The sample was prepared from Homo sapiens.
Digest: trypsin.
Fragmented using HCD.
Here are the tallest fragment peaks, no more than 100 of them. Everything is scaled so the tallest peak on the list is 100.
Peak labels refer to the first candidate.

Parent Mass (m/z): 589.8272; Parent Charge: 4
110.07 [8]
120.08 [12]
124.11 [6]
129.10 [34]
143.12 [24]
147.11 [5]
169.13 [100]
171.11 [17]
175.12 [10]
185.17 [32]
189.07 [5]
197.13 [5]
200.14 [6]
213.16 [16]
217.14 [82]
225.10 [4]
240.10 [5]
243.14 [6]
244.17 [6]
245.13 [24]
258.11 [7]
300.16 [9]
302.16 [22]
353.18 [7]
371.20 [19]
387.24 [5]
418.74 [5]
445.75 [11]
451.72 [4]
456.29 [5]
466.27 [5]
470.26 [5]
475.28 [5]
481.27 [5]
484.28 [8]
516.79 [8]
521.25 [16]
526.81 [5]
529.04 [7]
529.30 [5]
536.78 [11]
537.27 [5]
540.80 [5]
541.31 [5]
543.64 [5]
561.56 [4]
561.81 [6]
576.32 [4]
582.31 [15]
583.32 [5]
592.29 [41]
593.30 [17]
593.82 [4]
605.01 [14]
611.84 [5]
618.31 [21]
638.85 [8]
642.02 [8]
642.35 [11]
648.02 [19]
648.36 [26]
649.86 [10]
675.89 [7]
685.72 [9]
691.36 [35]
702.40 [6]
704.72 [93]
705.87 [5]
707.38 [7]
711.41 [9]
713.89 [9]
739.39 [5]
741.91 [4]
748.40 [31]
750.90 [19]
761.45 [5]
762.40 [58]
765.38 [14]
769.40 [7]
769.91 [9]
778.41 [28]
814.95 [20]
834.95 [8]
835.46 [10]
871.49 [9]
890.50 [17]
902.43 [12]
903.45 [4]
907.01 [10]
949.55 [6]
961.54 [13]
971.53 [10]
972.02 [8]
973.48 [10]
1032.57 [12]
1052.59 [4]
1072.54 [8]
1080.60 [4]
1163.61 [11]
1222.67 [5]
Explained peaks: y1+ 175.12, y4+ 521.25, y5+ 592.29, y6+ 691.36, y7+ 762.40, y8+ 890.50, y8++ 445.75, y9+ 961.54, y9++ 481.27, y10+ 1032.57, y10++ 516.79, y11+ 1163.61, y11++ 582.31, y12++ 638.85, y13++ 707.38, y14++ 750.90, y15++ 814.95, y15+++ 543.64, y16++ 871.49, y17++ 907.01, y17+++ 605.01, y18++ 971.53, y18+++ 648.02, y19+++ 685.72, y20+++ 704.72, y21+++ 748.40, y21++++ 561.56, b2+ 245.13, b3+ 302.16, b10+ 1080.60, b10++ 540.80, a2+ 217.14, int GL-CO 143.12, int GL 171.11, int MG 189.07, int AK 200.14, int SH 225.10, int LE 243.14, int GLE 300.16, int GLEA 371.20, imm(H) 110.07, b10++ M+1 541.31, y21++++ M+1 561.81, y18+++ M+1 648.36
ID: LMGLEALKSHIMAAKAVANTMR
Confidence: almost certain
Modified residues: none; Chemical formula: C101H178N30O28S3; Monoisotopic mass: 2355.2589 Da; Precursor mass error: +8.8 ppm; Matched intensity: 57%; Backbone bonds with an ion: 19 of 21; Protein's organism: Homo sapiens